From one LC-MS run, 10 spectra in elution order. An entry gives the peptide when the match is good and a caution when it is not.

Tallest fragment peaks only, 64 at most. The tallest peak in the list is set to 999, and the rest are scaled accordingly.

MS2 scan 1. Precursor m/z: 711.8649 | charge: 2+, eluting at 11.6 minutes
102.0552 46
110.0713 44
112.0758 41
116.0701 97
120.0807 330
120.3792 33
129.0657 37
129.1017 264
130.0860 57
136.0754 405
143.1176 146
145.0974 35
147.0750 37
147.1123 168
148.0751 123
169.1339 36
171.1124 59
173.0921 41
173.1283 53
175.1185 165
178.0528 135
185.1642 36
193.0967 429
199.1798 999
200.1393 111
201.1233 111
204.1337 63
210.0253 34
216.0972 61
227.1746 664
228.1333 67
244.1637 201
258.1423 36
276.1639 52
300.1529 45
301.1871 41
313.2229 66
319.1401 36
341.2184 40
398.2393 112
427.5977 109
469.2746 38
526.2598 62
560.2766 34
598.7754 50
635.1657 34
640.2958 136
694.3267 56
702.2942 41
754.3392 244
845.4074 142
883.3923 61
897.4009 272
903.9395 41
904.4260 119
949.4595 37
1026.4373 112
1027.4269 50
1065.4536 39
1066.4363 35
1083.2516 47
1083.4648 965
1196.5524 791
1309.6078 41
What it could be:
1. IIIGEE(me)NNSYTR (likely, 80%)
2. IIIGE(me)ENNSYTR (unlikely, 5%)
Localization is not certain.
Interpreted peaks for the first candidate: a2 199.1798 | y9 1083.4648 | y10 1196.5524 | b2 227.1746 | Imm-Y 136.0754 | y7 897.4009 | y6 754.3392 | y1 175.1185 | internal-IG-CO 143.1176 | y5 640.2958 | y8 1026.4373 | y4 526.2598 | internal-IG 171.1124 | y2 276.1639 | y10²⁺ 598.7754 | Imm-E 102.0552 | internal-IGE 300.1529 | y11 1309.6078 | y9-H2O 1065.4536 | y9-NH3 1066.4363

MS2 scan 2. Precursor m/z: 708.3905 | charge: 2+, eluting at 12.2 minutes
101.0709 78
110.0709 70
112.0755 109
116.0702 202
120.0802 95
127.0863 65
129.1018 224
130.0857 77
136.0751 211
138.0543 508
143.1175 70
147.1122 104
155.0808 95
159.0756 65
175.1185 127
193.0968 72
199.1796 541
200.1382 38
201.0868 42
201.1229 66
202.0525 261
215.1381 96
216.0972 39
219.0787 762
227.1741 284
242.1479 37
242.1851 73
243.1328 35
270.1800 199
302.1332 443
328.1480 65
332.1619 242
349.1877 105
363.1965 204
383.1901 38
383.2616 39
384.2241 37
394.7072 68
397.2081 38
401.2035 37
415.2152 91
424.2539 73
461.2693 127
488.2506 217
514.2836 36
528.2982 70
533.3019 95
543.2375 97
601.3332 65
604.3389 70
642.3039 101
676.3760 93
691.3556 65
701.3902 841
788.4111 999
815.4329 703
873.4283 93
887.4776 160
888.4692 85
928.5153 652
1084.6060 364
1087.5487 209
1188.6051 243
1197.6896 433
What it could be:
1. AM(ox)IK(fo)LNPAAVSTR (probable, 90%)
Interpreted peaks: y7 701.3902 | b2 219.0787 | y8 815.4329 | y9 928.5153 | y11 1197.6896 | y10 1084.6060 | b3 332.1619 | b4 488.2506 | y3 363.1965 | internal-IK(fo) 270.1800 | y1 175.1185 | b6-H2O²⁺ 349.1877 | b2-CH4SO 155.0808 | y5 533.3019 | b4-CH4SO 424.2539 | internal-IK(fo)-CO 242.1851 | y6 604.3389 | b5 601.3332 | internal-IK(fo)L 383.2616 | internal-K(fo)LN 384.2241 | internal-AAV 242.1479

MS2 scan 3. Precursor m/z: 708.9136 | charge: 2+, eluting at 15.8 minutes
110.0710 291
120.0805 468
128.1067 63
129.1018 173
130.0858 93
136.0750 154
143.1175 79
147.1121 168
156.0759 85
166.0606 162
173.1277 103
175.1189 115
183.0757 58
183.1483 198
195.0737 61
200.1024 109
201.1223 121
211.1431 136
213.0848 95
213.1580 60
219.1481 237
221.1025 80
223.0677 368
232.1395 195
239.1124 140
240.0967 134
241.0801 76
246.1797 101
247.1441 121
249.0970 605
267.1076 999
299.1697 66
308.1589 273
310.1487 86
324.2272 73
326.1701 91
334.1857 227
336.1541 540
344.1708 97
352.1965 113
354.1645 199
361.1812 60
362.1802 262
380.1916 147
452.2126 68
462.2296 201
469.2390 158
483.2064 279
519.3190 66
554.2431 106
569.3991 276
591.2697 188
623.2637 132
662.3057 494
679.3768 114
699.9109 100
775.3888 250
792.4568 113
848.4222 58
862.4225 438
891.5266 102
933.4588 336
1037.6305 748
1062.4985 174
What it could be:
1. (fo)-HTLPGSNLPIIVK (probable, 85%)
Interpreted peaks: b2 267.1076 | y10 1037.6305 | b2-H2O 249.0970 | Imm-H 110.0710 | y5 569.3991 | b3-H2O 362.1802 | y1-H2O 129.1018 | y1 147.1121 | b1 166.0606 | internal-PGSNL 469.2390 | b3 380.1916 | a2 239.1124 | a3 352.1965 | y2 246.1797 | p-H2O²⁺ 699.9109 | y1-NH3 130.0858 | internal-LPI 324.2272 | y10²⁺ 519.3190 | b8 848.4222

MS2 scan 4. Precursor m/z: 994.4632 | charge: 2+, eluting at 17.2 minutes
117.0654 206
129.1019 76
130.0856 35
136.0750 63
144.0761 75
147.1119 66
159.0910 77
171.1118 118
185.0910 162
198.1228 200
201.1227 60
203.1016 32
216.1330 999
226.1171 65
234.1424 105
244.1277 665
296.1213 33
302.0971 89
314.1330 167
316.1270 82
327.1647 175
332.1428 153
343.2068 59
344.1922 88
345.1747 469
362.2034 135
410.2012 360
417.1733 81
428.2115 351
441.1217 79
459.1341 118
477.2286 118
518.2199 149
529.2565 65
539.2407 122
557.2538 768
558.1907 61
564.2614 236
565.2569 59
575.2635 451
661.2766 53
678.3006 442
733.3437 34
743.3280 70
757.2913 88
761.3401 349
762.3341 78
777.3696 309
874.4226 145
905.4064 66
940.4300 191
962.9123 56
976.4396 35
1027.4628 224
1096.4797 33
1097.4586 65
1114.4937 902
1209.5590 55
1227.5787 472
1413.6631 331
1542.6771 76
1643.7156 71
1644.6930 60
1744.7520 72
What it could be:
1. (cam)-SVTTEWISSYVNSDQSK (likely, 75%)
Interpreted peaks: a2 216.1330 | y10 1114.4937 | b5-H2O 557.2538 | b2 244.1277 | y11 1227.5787 | b3 345.1747 | b5 575.2635 | y6 678.3006 | b4-H2O 428.2115 | b6 761.3401 | y12 1413.6631 | y7 777.3696 | y5 564.2614 | y9 1027.4628 | a1 117.0654 | y8 940.4300 | b3-H2O 327.1647 | internal-TTE-H2O 314.1330 | internal-TT-H2O 185.0910 | internal-TTE 332.1428 | internal-TTEW 518.2199 | b7 874.4226 | y3 362.2034 | y4 477.2286 | y2 234.1424 | y3-H2O 344.1922 | internal-EW 316.1270 | internal-TEW 417.1733 | Imm-W 159.0910 | y1-H2O 129.1019 | b6-H2O 743.3280 | y1 147.1119 | b2-H2O 226.1171 | y10-NH3 1097.4586 | Imm-Y 136.0750 | internal-VT 201.1227 | y11-H2O 1209.5590 | y6-NH3 661.2766 | y1-NH3 130.0856 | a6 733.3437 | y10-H2O 1096.4797 | internal-TT 203.1016

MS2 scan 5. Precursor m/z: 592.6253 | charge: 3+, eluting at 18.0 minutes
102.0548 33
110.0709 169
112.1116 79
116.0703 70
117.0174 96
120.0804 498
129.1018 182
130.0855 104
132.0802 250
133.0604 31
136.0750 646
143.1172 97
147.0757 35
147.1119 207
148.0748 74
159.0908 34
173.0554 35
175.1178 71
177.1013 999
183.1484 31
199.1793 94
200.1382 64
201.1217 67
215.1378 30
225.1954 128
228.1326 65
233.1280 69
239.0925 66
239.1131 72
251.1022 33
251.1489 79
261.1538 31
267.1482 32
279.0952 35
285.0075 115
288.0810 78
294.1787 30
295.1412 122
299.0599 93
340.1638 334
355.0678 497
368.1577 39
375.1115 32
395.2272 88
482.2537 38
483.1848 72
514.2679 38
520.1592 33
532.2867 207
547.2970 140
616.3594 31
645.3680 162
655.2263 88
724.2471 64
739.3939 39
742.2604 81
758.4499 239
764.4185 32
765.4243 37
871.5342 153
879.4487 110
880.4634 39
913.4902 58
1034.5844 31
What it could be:
1. (cam)-FYDGDSYIILHTFK (likely, 70%)
Interpreted peaks: a1 177.1013 | Imm-Y 136.0750 | Imm-F 120.0804 | a2 340.1638 | y6 758.4499 | y1 147.1119 | y4 532.2867 | y1-H2O 129.1018 | Imm-H 110.0709 | y5 645.3680 | y7 871.5342 | y1-NH3 130.0855 | b5 655.2263 | y3 395.2272 | b6 742.2604 | internal-LH 251.1489 | internal-DGD 288.0810 | b3 483.1848 | internal-HT 239.1131 | b6-H2O 724.2471 | b2 368.1577 | y4-H2O 514.2679 | internal-YD 279.0952 | internal-DG 173.0554 | internal-SY 251.1022 | internal-DGDS 375.1115 | y8 1034.5844 | y2 294.1787

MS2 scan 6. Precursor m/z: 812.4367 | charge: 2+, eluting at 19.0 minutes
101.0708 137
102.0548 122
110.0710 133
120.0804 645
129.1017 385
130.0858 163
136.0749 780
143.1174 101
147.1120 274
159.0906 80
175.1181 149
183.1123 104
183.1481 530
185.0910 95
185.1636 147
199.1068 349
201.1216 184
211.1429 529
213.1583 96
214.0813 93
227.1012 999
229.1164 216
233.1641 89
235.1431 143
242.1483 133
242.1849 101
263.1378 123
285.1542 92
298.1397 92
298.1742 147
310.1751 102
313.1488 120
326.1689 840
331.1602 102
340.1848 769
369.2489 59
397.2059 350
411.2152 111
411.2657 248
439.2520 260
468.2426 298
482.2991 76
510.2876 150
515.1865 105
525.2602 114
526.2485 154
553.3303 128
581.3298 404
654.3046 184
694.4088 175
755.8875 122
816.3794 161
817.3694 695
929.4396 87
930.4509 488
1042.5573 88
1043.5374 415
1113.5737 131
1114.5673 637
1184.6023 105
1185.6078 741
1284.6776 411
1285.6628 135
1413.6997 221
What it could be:
1. LPEVAALIYQN(deam)TYK (likely, 80%)
2. LPEVAALIYQ(deam)NTYK (unlikely, 20%)
Localization is not certain.
Interpreted peaks for the first candidate: internal-PE 227.1012 | internal-PEV 326.1689 | Imm-Y 136.0749 | b3 340.1848 | y10 1185.6078 | y6 817.3694 | y9 1114.5673 | a2 183.1481 | b2 211.1429 | y7 930.4509 | y8 1043.5374 | y11 1284.6776 | b6 581.3298 | y1-H2O 129.1017 | internal-PEVA 397.2059 | internal-PE-CO 199.1068 | internal-PEVAA 468.2426 | y1 147.1120 | b4 439.2520 | internal-EV 229.1164 | y5 654.3046 | internal-EV-CO 201.1216 | b7 694.4088 | y1-NH3 130.0858 | y4 526.2485 | b5 510.2876 | Imm-Q 101.0708 | internal-VAA 242.1483 | a6 553.3303 | Imm-E 102.0548 | y13²⁺ 755.8875 | y2 310.1751 | internal-AALI 369.2489

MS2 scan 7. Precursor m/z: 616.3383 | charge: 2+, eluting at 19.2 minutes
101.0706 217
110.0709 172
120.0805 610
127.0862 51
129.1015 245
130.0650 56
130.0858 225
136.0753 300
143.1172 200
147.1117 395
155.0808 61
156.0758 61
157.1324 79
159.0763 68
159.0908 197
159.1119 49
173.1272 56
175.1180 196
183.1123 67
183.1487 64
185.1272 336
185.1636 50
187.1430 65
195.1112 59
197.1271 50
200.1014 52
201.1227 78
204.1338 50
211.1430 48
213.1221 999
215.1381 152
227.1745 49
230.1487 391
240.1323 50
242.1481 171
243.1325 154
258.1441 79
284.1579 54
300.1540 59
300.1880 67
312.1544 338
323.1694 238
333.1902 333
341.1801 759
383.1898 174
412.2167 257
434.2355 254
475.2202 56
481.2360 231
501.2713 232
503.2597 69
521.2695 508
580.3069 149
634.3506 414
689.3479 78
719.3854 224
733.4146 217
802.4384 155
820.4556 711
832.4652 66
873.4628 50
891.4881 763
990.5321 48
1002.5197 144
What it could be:
1. (fo)-ALQASVISTWK (probable, 90%)
Interpreted peaks: b2 213.1221 | y8 891.4881 | b3 341.1801 | y7 820.4556 | y4 521.2695 | y5 634.3506 | y1 147.1117 | a2 185.1272 | y2 333.1902 | b4 412.2167 | y3 434.2355 | y1-H2O 129.1015 | b3-H2O 323.1694 | y9-H2O²⁺ 501.2713 | b5-H2O 481.2360 | y1-NH3 130.0858 | Imm-Q 101.0706 | y6 733.4146 | Imm-W 159.0908 | internal-LQ 242.1481 | y7-H2O 802.4384 | b6-H2O 580.3069 | y9-NH3 1002.5197 | internal-ASV 258.1441 | internal-IS 201.1227 | y4-H2O 503.2597 | internal-AS 159.0763 | internal-SVI 300.1880 | internal-IS-H2O 183.1123 | b2-H2O 195.1112 | internal-IS-CO 173.1272 | internal-QA 200.1014 | internal-ASV-H2O 240.1323

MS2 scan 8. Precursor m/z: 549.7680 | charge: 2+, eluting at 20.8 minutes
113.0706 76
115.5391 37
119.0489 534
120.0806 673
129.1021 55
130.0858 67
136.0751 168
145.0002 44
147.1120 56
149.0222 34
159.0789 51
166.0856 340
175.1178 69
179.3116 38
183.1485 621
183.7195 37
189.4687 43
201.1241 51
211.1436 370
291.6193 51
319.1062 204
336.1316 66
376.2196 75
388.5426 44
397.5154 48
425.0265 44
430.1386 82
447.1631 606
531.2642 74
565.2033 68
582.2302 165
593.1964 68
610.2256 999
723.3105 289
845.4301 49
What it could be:
1. (cam)-M(ox)NQYIPIF (likely, 70%)
Interpreted peaks: b4 610.2256 | Imm-F 120.0806 | internal-IP-CO 183.1485 | b3 447.1631 | internal-IP 211.1436 | y1 166.0856 | b5 723.3105 | b2 319.1062 | Imm-Y 136.0751 | a4 582.2302 | b3-NH3 430.1386 | y3 376.2196 | b4-NH3 593.1964

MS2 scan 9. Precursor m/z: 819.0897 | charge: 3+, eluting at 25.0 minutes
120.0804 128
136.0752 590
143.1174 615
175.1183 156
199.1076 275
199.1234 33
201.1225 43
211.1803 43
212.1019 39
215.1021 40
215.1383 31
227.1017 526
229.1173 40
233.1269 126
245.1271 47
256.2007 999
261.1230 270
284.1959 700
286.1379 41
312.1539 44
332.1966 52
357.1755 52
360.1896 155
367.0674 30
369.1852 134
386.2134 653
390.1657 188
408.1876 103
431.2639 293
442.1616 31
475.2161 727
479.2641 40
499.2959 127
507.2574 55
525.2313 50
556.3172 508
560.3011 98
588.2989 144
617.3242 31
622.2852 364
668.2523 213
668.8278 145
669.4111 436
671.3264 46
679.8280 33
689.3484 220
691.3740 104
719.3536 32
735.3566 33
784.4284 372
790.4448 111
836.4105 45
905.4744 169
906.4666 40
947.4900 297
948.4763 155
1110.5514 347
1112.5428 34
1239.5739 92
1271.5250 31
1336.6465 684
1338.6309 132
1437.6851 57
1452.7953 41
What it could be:
1. (cam)-LIFPYVDITPEYYDLGLPNR (likely, 70%)
Interpreted peaks: a2 256.2007 | internal-PYVD 475.2161 | b2 284.1959 | y11 1336.6465 | y3 386.2134 | a1 143.1174 | Imm-Y 136.0752 | internal-PE 227.1017 | y5 556.3172 | y7 784.4284 | y9 1110.5514 | y8 947.4900 | b3 431.2639 | internal-TP 199.1076 | internal-PY 261.1230 | internal-PYVDIT 689.3484 | internal-PEYYD 668.2523 | internal-PEY 390.1657 | b7 905.4744 | y1 175.1183 | internal-PYV 360.1896 | y11²⁺ 668.8278 | internal-PYVDI 588.2989 | y3-NH3 369.1852 | Imm-F 120.0804 | y4 499.2959 | internal-PY-CO 233.1269 | b6 790.4448 | b5 691.3740 | internal-FPY 408.1876 | y12 1437.6851 | internal-FPYV 507.2574 | internal-FP 245.1271 | internal-DI-CO 201.1225 | internal-DLG 286.1379 | internal-DI 229.1173 | internal-VD 215.1021 | internal-PN 212.1019 | y12²⁺ 719.3536 | internal-YYD 442.1616 | internal-IT 215.1383

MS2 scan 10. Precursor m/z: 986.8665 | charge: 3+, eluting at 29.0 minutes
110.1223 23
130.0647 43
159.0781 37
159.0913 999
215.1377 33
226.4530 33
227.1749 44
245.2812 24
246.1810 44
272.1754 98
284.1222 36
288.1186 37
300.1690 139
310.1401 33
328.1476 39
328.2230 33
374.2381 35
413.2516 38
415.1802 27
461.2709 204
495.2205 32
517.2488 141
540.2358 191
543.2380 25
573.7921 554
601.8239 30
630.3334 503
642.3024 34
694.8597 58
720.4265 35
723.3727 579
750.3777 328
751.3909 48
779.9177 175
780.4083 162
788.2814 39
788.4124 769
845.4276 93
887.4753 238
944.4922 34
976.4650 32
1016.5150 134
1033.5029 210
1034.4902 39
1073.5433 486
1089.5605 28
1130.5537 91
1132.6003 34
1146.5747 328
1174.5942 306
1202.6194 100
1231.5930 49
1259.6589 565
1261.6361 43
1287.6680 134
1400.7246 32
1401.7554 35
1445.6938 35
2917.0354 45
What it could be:
1. APGGAE(cam)PLPEGILWLLLTGEVPTESQVK (possible, 40%)
2. (cam)-APGGAEPLPEGILWLLLTGEVPTESQVK (unlikely, 20%)
Localization is not certain.
Interpreted peaks for the first candidate: Imm-W 159.0913 | y7 788.4124 | b13 1259.6589 | y10 1073.5433 | b12 1146.5747 | b8 750.3777 | y11 1174.5942 | y8 887.4753 | b11 1033.5029 | y4 461.2709 | b6 540.2358 | internal-LW 300.1690 | y12 1287.6680 | y9 1016.5150 | internal-LW-CO 272.1754 | y2 246.1810 | internal-IL 227.1749 | internal-PTE 328.1476 | internal-ILW 413.2516 | internal-TGE 288.1186 | internal-E(cam)P 284.1222 | y3 374.2381 | internal-PTESQV 642.3024 | internal-LT 215.1377 | internal-LLT 328.2230 | internal-PTE-H2O 310.1401 | b10 976.4650 | internal-PTES 415.1802 | internal-PTESQ 543.2380

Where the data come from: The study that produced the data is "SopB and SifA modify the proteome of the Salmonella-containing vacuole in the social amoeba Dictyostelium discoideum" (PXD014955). The study covers Dictyostelium discoideum and Salmonella enterica subsp. enterica serovar Typhimurium str. 14028S. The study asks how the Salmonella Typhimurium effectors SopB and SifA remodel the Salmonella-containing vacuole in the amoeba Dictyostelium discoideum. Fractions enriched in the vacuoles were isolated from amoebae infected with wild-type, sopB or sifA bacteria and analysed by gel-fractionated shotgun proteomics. Protein cleavage by trypsin. The spectra come from Q Exactive, and fragmentation was by HCD.